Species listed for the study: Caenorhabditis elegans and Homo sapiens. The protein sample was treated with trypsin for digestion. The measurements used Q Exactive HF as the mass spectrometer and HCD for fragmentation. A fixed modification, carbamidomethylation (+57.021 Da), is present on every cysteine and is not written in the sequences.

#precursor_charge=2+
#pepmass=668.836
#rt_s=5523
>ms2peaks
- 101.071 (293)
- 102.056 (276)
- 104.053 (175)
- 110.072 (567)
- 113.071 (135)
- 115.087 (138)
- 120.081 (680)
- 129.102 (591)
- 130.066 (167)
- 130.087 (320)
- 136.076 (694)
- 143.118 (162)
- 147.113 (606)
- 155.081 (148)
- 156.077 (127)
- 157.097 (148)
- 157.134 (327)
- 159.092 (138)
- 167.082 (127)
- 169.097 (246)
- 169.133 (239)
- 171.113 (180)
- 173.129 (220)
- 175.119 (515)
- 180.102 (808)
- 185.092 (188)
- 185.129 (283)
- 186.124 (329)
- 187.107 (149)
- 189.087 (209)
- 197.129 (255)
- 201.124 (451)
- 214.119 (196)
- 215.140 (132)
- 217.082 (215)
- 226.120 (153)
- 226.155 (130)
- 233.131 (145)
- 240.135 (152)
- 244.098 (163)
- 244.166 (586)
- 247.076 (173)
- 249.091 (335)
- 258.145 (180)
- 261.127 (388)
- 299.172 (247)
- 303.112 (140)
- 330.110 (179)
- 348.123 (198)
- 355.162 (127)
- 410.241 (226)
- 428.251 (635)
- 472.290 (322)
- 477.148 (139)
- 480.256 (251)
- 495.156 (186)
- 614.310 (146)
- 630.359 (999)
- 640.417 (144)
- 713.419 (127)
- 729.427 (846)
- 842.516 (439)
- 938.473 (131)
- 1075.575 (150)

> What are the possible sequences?
MDTM(+15.99)IVGTPLSR - 99%

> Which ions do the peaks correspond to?
y6 (630.359) | y7 (729.427) | y1 (175.119) | y8 (842.516) | y4 (472.290) | b3 (348.123) | b4 (495.156) | internal VGT (258.145) | b3-H2O (330.110) | Imm-M (104.053) | b2 (247.076) | internal VGT-H2O (240.135) | b4-H2O (477.148)